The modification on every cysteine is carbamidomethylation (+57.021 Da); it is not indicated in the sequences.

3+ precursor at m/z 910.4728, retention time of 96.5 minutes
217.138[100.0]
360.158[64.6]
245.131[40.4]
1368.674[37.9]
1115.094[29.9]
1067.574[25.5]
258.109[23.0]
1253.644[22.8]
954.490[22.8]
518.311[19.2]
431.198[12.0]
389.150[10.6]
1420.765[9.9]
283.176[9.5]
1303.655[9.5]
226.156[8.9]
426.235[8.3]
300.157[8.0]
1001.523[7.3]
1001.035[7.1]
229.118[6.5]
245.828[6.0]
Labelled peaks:
ion	m/z
a2	217.138
b3	360.158
b2	245.131
int(DAA)	258.109
b4	431.198
int(LDA)	300.157
y18^2	1001.035
int(LD)	229.118
Shortlist: {"MLDAAGGIAWIGLYRPSPEEVASVAR": "tentative"}
Observed mass: 2728.397 Da

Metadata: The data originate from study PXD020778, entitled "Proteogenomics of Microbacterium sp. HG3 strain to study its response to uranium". Sampled organism(s): Microbacterium sp. The sample: strain: HG3. Digestion was done with trypsin. Measured on Q Exactive HF.